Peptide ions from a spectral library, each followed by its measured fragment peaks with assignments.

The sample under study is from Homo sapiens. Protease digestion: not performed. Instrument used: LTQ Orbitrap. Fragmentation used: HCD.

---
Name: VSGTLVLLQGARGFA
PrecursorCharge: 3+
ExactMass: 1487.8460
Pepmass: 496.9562
peaks:
- [120.080, 9.6, "imm(F)"]
- [129.102, 3.3]
- [131.117, 3.2]
- [133.085, 9.8]
- [159.112, 7.3, "a2"]
- [171.137, 2.7]
- [177.112, 3.5]
- [184.072, 26.8]
- [185.164, 2.8, "int. LV-CO"]
- [187.107, 6.3, "b2"]
- [199.179, 6.4, "int. LL-CO"]
- [213.159, 5.4, "int. LV"]
- [227.174, 4.9, "int. LL"]
- [228.097, 2.8, "int. SGT-H2O"]
- [242.148, 7.2, "int. LQ"]
- [246.107, 3.0, "int. SGT"]
- [254.148, 5.9]
- [285.165, 2.9, "int. GAR"]
- [313.185, 3.4]
- [326.242, 3.8, "int. LVL"]
- [327.165, 4.5, "b4-H2O"]
- [341.180, 14.0]
- [344.678, 16.8]
- [353.683, 2.7, "y7^2"]
- [359.191, 11.6, "int. SGTL"]
- [371.227, 2.8, "int. GTLV"]
- [382.232, 3.0]
- [413.240, 5.3]
- [422.238, 3.6]
- [430.264, 8.9, "a5"]
- [440.248, 19.6, "b5-H2O"]
- [444.238, 3.2]
- [450.244, 3.2, "y4"]
- [453.218, 4.8]
- [454.263, 2.9]
- [458.259, 27.0, "b5"]
- [460.811, 3.4]
- [461.260, 3.8]
- [478.820, 15.3]
- [479.190, 2.9]
- [512.309, 3.4]
- [521.276, 8.2, "y5"]
- [526.318, 3.1]
- [529.333, 4.0, "a6"]
- [539.315, 14.1, "b6-H2O"]
- [543.346, 3.7]
- [553.331, 12.7]
- [557.326, 22.2, "b6"]
- [571.342, 17.4]
- [578.302, 100.0, "y6"]
- [589.317, 3.1]
- [600.286, 3.7]
- [625.390, 3.4]
- [642.415, 3.6, "a7"]
- [652.402, 10.9, "b7-H2O"]
- [670.412, 13.5, "b7"]
- [684.426, 4.2]
- [688.347, 6.9]
- [689.333, 26.6, "y7-NH3"]
- [706.360, 90.4, "y7"]
- [784.407, 5.1]
- [819.443, 34.2, "y8"]
- [932.526, 16.9, "y9"]
- [1031.595, 5.1, "y10"]
Assignment confidence: 0.99